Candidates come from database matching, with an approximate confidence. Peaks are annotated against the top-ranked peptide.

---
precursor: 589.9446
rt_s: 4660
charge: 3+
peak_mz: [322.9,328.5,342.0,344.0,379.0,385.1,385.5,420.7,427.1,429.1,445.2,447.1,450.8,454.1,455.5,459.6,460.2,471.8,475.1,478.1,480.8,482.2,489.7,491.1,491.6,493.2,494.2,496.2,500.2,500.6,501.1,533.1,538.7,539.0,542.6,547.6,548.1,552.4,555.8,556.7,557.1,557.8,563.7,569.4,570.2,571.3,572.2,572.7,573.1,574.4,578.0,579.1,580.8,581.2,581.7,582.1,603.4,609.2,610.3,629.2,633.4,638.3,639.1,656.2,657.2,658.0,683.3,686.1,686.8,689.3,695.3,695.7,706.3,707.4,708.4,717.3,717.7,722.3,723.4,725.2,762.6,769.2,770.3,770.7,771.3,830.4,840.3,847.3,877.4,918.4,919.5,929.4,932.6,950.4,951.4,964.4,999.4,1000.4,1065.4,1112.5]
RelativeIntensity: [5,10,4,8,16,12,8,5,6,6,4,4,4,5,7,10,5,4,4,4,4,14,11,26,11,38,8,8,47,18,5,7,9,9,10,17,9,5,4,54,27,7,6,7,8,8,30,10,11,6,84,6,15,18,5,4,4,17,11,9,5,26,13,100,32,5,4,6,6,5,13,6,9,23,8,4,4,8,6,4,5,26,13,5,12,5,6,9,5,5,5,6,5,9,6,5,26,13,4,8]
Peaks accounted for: y(5) (656.2), b(10)^2 (556.7), b(9)^2 (500.2), y(4) (493.2), y(5)+i (657.2), y(6) or b(13)^2 (769.2), b(9)-H2O^2 (491.1), b(11)^2 or y(5)-H2O (638.3), b(9) (999.4), b(10)-H2O^2 (547.6), y(3) (379.0), b(12)^2 (695.3), b(9)+i (1000.4), y(6)^2 (385.1), b(11)-H2O^2 (629.2), y(4)+i (494.2), b(10) (1112.5), y(7) (840.3), y(7)^2 (420.7), b(3) (342.0), y(4)-H2O (475.1)
First choice: GFHPDWSTAIYNFGR (0.90)
Precursor error: -2.6 ppm; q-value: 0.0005; Observed mass: 1766.812 Da; Stretches of unproven order: G1-H3, P4-T8, F13-R15

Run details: Organism of origin: Rhizobium cf. leguminosarum. Protein digestion was performed with trypsin. MS instrument: LTQ Orbitrap Elite | fragmentation: CID. The fragment scans are low resolution (about ±0.5 m/z).